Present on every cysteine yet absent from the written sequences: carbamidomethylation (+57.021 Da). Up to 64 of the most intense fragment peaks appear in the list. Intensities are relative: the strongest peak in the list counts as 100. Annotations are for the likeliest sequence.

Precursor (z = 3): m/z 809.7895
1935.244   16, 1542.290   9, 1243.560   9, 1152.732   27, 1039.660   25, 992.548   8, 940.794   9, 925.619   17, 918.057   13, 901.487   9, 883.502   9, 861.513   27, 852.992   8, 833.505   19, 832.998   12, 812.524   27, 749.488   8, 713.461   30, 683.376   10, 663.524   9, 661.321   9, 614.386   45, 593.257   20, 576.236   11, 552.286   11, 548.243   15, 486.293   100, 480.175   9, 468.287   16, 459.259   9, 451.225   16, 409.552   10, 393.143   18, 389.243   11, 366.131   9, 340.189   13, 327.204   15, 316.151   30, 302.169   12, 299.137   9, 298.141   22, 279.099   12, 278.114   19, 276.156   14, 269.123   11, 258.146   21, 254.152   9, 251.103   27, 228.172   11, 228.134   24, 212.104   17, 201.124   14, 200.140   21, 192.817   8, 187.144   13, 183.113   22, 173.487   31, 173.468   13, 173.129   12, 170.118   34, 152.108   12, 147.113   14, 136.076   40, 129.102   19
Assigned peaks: {"y1 +K": 147.113, "y2 +E": 276.156, "y3 +L": 389.243, "y4 +P": 486.293, "y5 +K": 614.386, "y6 +V": 713.461, "y7 +V": 812.524, "y8 +L": 925.619, "y9 +N": 1039.660, "y10 +L": 1152.732, "y14 2+": 832.998, "y15 2+ +G": 861.513, "y16 2+ +I": 918.057, "b2 +LS": 201.124, "b3 +D": 316.151, "b5 +YN": 593.257, "y1-H2O": 129.102, "y2-H2O": 258.146, "y4-H2O": 468.287, "y15-NH3 2+": 852.992, "b2-H2O": 183.113, "b3-H2O": 298.141, "b5-NH3": 576.236, "a2": 173.129, "internal-NI-CO": 200.140, "internal-PN": 212.104, "internal-NI": 228.134, "internal-VK": 228.172, "internal-DY-CO": 251.103, "internal-GPN": 269.123, "internal-YN": 278.114, "internal-DY": 279.099, "internal-PNS": 299.137, "internal-SK(hib)": 302.169, "internal-NLV": 327.204, "internal-PLE": 340.189, "internal-SDY": 366.131, "internal-DYN": 393.143, "internal-SDYN": 480.175, "immonium Y": 136.076, "y14 2+ iso1": 833.505}
Call: LSDYNIGPNSK(hib)LNLVVKPLEK
P(correct): 0.85
Next best: another sequence or form (0.15)
Chemical formula: C110H183N27O34; Intensity explained: 75%; Backbone bonds with an ion: 15 of 20; Precursor neutral mass: 2426.347 Da

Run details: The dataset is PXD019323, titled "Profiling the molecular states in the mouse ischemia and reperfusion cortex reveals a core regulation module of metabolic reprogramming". The origin of the sample is Mus musculus. For digestion, trypsin was used. For these measurements the instrument was Q Exactive Plus and fragmentation was done by HCD.